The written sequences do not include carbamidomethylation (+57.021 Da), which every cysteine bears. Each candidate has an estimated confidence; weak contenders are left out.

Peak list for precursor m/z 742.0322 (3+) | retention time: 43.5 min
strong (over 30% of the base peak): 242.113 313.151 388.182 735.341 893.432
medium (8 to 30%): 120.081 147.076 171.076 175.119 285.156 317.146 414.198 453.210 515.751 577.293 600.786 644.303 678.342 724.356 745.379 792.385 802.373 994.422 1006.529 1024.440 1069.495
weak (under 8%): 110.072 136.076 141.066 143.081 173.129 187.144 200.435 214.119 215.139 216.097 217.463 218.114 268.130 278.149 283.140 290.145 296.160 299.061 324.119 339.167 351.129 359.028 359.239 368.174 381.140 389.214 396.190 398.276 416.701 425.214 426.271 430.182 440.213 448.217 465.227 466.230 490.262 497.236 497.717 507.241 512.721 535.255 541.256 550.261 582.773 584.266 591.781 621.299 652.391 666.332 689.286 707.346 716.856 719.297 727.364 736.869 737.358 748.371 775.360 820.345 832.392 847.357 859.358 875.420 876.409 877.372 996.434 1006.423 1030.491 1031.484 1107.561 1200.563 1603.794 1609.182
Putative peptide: TVDHPANPPTSTLTNTSTVDR - 0.99
PTMs: none | Theoretical neutral mass: 2223.0768 Da | Explained intensity: 53% | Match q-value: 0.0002 | Organism: Phaffia rhodozyma | Observed mass: 2223.075 Da
Assigned peaks:
immonium H	110.072
a2+	173.129
y1+	175.119
int TL-CO	187.144
int TL	215.139
int TN	216.097
int PPT-H2O	278.149
int PAN	283.140
y2+	290.145
int PPT	296.160
int TNT	317.146
b7++	368.174
y7-NH3++	388.182
y3+	389.214
b8++	416.701
a4+	425.214
b4+	453.210
b9++	465.227
y4+	490.262
b10-NH3++	507.241
b10++	515.751
b5+	550.261
y5+	577.293
b12-H2O++	600.786
b6+	621.299
b13++	666.332
y6+	678.342
a7+	707.346
b14++	716.856
b7+	735.341
y14-NH3++	736.869
y14++	745.379
y7-NH3+	775.360
y7+	792.385
b8+	832.392
y8-H2O+	875.420
y8-NH3+	876.409
y8+	893.432
b10+	1030.491
y10+	1107.561
b12-H2O+	1200.563
y15+	1603.794

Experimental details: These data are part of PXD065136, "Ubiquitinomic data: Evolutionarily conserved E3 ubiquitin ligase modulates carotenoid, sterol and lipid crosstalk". Organism of origin: Phaffia rhodozyma. Conditions of this sample: strain: CBS 6938; genotype: wild type; material: cells; time: 12 h culture; extract: K-ε-GG ubiquitin remnant peptide enrichment. Digestion was done with trypsin. Instrument: Q Exactive HF-X (fragmentation by HCD).